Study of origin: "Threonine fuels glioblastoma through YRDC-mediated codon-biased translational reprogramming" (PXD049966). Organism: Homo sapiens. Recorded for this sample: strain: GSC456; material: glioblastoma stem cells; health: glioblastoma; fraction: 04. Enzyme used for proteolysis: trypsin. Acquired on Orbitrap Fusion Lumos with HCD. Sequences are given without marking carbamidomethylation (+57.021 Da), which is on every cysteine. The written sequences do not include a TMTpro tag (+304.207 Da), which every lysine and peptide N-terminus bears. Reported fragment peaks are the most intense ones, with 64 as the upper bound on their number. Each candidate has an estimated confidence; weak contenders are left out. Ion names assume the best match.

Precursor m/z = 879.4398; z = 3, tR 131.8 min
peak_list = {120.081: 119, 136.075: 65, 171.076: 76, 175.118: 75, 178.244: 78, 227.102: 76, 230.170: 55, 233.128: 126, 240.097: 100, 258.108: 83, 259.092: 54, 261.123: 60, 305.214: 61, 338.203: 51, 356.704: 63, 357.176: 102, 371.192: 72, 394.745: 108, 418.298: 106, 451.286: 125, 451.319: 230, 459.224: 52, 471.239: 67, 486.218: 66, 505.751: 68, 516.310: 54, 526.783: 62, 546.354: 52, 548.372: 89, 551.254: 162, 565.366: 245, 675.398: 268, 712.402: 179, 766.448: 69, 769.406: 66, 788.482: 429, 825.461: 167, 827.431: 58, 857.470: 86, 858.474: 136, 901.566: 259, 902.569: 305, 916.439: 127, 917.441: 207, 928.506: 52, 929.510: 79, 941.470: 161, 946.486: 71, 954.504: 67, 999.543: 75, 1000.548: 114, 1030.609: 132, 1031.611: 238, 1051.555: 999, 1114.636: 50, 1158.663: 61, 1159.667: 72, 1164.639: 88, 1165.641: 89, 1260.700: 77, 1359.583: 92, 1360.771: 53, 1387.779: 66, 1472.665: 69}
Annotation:
| m/z | ion |
|---|---|
| 120.08 | imm. F |
| 136.08 | imm. Y |
| 175.12 | y1 |
| 305.21 | whole tag |
| 565.37 | b2 |
| 712.40 | b3 |
| 825.46 | y6 |
| 827.43 | b4 |
| 941.47 | b5 |
| 954.50 | y7 |
| 1051.56 | y8 |
| 1164.64 | y9 |
| 1165.64 | y9 M+1 |
| 1260.70 | y10-NH3 |
| 1359.58 | b8 |
| 1472.67 | b9 |
Call: FIM(ox)DNCEELIPEYLNFIR
How sure: 99%
Elemental formula: C113[13C]7H183N25[15N]2O35S2 | Calculated monoisotopic mass: 2635.2987 Da | Intensity explained: 33% | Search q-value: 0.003 | Source protein: Heat shock protein HSP 90-alpha (HSP90AA1, P07900) | Position in protein: 369-386 | Species: Homo sapiens | Peptide ends: one end was not made by the enzyme